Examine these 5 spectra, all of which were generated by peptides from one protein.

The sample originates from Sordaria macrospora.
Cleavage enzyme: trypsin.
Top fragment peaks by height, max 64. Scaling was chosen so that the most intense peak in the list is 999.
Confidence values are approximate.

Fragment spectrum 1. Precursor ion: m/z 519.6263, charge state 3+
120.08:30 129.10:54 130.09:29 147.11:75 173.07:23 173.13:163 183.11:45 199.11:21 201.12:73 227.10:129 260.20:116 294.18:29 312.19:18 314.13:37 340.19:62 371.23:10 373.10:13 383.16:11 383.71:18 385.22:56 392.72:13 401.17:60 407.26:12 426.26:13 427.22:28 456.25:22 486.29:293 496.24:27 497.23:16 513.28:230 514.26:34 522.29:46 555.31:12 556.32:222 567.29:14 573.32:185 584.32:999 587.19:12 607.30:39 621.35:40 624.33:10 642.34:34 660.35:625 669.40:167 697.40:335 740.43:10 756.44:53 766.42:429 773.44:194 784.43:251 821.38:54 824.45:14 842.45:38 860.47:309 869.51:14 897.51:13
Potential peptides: {"RLDAGALSLSSPEIK": 0.99}
Interpreted peaks:
147.11	y1+
260.20	y2+
486.29	y4+
573.32	y5+
660.35	y6+
773.44	y7+
860.47	y8+
385.22	b3+
456.25	b4+
513.28	b5+
584.32	b6+
697.40	b7+
784.43	b8+
392.72	b8++
897.51	b9+
129.10	y1-H2O+
130.09	y1-NH3+
371.23	y3-H2O+
555.31	y5-H2O+
642.34	y6-H2O+
567.29	b6-NH3+
766.42	b8-H2O+
383.71	b8-H2O++
556.32	a6+
669.40	a7+
869.51	a9+
173.13	int. LS-CO
183.11	int. LS-H2O
199.11	int. PE-CO
201.12	int. LS
227.10	int. PE
314.13	int. SPE
340.19	int. PEI
401.17	int. SSPE
427.22	int. SPEI

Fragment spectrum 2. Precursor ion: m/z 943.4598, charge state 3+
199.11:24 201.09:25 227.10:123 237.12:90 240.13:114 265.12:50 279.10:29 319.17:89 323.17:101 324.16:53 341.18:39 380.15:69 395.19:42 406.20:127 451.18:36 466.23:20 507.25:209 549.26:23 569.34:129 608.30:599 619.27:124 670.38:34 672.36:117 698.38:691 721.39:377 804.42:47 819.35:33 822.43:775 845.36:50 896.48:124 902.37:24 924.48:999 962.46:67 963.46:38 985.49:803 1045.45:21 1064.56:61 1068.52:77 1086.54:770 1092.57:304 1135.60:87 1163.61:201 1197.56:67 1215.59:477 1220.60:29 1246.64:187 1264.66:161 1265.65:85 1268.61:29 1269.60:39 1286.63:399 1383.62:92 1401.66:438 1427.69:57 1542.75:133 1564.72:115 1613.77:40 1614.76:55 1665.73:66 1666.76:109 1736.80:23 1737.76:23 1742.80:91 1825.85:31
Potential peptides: {"LRDLAEPEPAATYDAETYTLTTSGSR": 0.99}
Interpreted peaks:
319.17	y3+
406.20	y4+
507.25	y5+
608.30	y6+
721.39	y7+
822.43	y8+
985.49	y9+
1086.54	y10+
1215.59	y11+
1286.63	y12+
1401.66	y13+
1564.72	y14+
1736.80	y16+
569.34	b5+
698.38	b6+
924.48	b8+
1092.57	b10+
1163.61	b11+
1264.66	b12+
1542.75	b14+
1613.77	b15+
804.42	y8-H2O+
1068.52	y10-H2O+
1268.61	y12-H2O+
1269.60	y12-NH3+
1383.62	y13-H2O+
341.18	b6-NH3++
1246.64	b12-H2O+
1825.85	b17-H2O+
896.48	a8+
199.11	int. EP-CO
201.09	int. AE
227.10	int. EP
237.12	int. TY-CO
240.13	int. PAA
265.12	int. TY
279.10	int. YD
324.16	int. PEP
380.15	int. TYD
395.19	int. PEPA
451.18	int. ATYD
466.23	int. PEPAA
619.27	int. PAATYD
1614.76	b15+ M+1

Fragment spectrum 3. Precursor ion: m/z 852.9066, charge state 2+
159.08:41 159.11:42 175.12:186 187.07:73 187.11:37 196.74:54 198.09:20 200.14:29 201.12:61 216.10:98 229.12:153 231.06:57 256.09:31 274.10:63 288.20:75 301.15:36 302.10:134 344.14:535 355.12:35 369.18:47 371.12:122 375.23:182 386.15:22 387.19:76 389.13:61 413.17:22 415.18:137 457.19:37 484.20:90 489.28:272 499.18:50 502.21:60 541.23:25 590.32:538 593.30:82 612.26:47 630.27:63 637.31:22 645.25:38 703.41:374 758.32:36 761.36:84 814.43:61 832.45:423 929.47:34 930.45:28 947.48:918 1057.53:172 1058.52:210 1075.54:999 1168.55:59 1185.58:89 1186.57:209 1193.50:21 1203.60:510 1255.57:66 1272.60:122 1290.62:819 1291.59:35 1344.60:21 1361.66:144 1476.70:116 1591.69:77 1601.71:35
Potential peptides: {"IDDASQQDELTNSIR": 0.99}
Interpreted peaks:
175.12	y1+
288.20	y2+
375.23	y3+
489.28	y4+
590.32	y5+
703.41	y6+
832.45	y7+
947.48	y8+
1075.54	y9+
1203.60	y10+
1290.62	y11+
1361.66	y12+
1476.70	y13+
229.12	b2+
344.14	b3+
415.18	b4+
502.21	b5+
630.27	b6+
758.32	b7+
814.43	y7-H2O+
929.47	y8-H2O+
930.45	y8-NH3+
1057.53	y9-H2O+
1058.52	y9-NH3+
1185.58	y10-H2O+
1186.57	y10-NH3+
593.30	y10-H2O++
1272.60	y11-H2O+
484.20	b5-H2O+
612.26	b6-H2O+
201.12	a2+
387.19	a4+
159.08	int. AS
187.07	int. DA
198.09	int. SQ-H2O
216.10	int. SQ
231.06	int. DD
256.09	int. DAS-H2O
274.10	int. DAS
302.10	int. DDA
389.13	int. DDAS

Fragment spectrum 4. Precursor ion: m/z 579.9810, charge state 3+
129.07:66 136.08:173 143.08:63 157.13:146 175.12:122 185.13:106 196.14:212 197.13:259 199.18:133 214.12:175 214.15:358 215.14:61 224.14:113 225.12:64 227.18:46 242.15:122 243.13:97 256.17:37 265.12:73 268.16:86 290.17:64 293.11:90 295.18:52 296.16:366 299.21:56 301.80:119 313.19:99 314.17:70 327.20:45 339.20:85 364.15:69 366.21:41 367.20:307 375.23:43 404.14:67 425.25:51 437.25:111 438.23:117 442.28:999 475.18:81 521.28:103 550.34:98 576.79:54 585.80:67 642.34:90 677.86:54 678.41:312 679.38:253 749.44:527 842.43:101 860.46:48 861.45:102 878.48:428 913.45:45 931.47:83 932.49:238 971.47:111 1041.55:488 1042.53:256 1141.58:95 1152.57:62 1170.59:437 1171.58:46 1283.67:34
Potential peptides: {"QLAAAIEYEAVHPAVR": 0.99}
Interpreted peaks:
175.12	y1+
442.28	y4+
290.17	y5++
678.41	y6+
749.44	y7+
375.23	y7++
878.48	y8+
1041.55	y9+
521.28	y9++
1170.59	y10+
585.80	y10++
1283.67	y11+
642.34	y11++
677.86	y12++
242.15	b2+
313.19	b3+
860.46	b8+
425.25	y4-NH3+
1152.57	y10-H2O+
576.79	y10-H2O++
224.14	b2-H2O+
225.12	b2-NH3+
295.18	b3-H2O+
296.16	b3-NH3+
366.21	b4-H2O+
367.20	b4-NH3+
437.25	b5-H2O+
438.23	b5-NH3+
550.34	b6-H2O+
679.38	b7-H2O+
1042.53	b10-H2O+
1141.58	b11-H2O+
214.15	a2+
143.08	int. AA
157.13	int. LA-CO
185.13	int. LA
214.12	int. AAA
215.14	int. IE-CO
243.13	int. IE
256.17	int. LAA
265.12	int. EY-CO
268.16	int. PAV
293.11	int. EY
314.17	int. AIE
327.20	int. LAAA
364.15	int. YEA
136.08	imm(Y)

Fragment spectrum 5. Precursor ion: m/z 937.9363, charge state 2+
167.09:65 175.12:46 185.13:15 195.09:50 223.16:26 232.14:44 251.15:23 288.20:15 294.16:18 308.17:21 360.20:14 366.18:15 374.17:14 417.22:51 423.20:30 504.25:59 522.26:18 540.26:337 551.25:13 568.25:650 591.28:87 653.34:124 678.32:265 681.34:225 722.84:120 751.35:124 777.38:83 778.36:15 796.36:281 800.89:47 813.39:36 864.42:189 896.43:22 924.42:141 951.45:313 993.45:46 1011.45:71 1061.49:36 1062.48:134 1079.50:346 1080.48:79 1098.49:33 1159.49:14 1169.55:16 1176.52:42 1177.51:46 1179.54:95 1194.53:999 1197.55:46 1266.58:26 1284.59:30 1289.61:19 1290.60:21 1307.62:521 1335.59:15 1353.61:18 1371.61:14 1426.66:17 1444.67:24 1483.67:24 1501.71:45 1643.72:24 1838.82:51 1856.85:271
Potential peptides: {"(-17.03)-QYVGHIDQSSVSSSGQGR": 0.99}
Interpreted peaks:
175.12	y1+
232.14	y2+
360.20	y3+
417.22	y4+
504.25	y5+
591.28	y6+
678.32	y7+
777.38	y8+
864.42	y9+
951.45	y10+
1079.50	y11+
540.26	y11++
1194.53	y12+
1307.62	y13+
1444.67	y14+
722.84	y14++
751.35	y15++
800.89	y16++
374.17	b3+
568.25	b5+
681.34	b6+
796.36	b7+
924.42	b8+
1011.45	b9+
1098.49	b10+
1197.55	b11+
1284.59	b12+
1371.61	b13+
1643.72	b16+
1061.49	y11-H2O+
1062.48	y11-NH3+
1176.52	y12-H2O+
1177.51	y12-NH3+
1289.61	y13-H2O+
1290.60	y13-NH3+
1426.66	y14-H2O+
1483.67	y15-H2O+
993.45	b9-H2O+
1179.54	b11-H2O+
1266.58	b12-H2O+
1353.61	b13-H2O+
653.34	a6+
1169.55	a11+
167.09	int. GH-CO
195.09	int. GH
223.16	int. HI-CO
251.15	int. HI
294.16	int. VGH
308.17	int. GHI
366.18	int. HID
423.20	int. GHID

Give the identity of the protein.
Chromosome disjunction protein 3 (SMACR_02796, A0A8S9A0Y7).

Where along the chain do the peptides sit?
QYVGHIDQSSVSSSGQGR (390-407), IDDASQQDELTNSIR (644-658), RLDAGALSLSSPEIK (671-685), QLAAAIEYEAVHPAVR (840-855), LRDLAEPEPAATYDAETYTLTTSGSR (924-949).

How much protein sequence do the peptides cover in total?
Residues covered: 90; residues in the protein: 984; coverage: 9%.